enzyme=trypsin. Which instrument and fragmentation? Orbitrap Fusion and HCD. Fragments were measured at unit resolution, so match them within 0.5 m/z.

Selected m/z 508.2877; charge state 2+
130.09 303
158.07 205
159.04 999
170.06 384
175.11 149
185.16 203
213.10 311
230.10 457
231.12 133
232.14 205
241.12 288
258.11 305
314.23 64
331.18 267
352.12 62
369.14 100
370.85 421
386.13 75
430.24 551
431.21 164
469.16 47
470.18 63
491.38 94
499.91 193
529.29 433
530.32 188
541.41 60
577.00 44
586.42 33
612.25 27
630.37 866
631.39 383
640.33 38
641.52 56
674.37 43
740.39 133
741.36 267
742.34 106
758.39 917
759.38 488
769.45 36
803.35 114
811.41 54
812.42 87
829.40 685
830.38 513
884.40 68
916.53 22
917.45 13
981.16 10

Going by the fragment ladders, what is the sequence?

Charge 2+ and m/z 508.2877 put the neutral mass of the precursor at 1014.561 Da.

The y series is read from the C-terminus and starts from water plus a proton (19.018):
y1 175.11: +156.09 = R
y2 232.14: +57.03 = G
y3 331.18: +99.04 = V
y4 430.24: +99.06 = V
y5 529.29: +99.05 = V
y6 630.37: +101.08 = T
y7 758.39: +128.02 = K/Q
y8 829.40: +71.01 = A
Gap from the last y ion to MH+: 186.17 = W

b ladder (N-terminus first), start = proton (1.007):
b2 258.11: +257.10 = perhaps A + W, or E + K/Q, or R + T (order unknown)
b3 386.13: +128.02 = K/Q
b5 586.42: +200.29 = perhaps A + E, or C + P, or L/I + S, or T + V (order unknown)

The matched sequence, WAQTVVVGR, has a theoretical mass of 1014.561 Da. Caveat: nothing in these steps tells K from Q.

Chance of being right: 99%
Fragment annotation: 158.07 (y1-NH3); 175.11 (y1); 230.10 (a2); 232.14 (y2); 241.12 (b2-NH3); 258.11 (b2); 314.23 (y3-NH3); 331.18 (y3); 369.14 (b3-NH3); 386.13 (b3); 430.24 (y4); 431.21 (y4+i); 469.16 (b4-H2O); 470.18 (b4-NH3); 529.29 (y5); 530.32 (y5+i); 586.42 (b5); 612.25 (y6-H2O); 630.37 (y6); 631.39 (y6+i); 740.39 (y7-H2O); 741.36 (y7-NH3); 742.34 (y7-NH3+i); 758.39 (y7); 759.38 (y7+i); 811.41 (y8-H2O); 812.42 (y8-NH3); 829.40 (y8)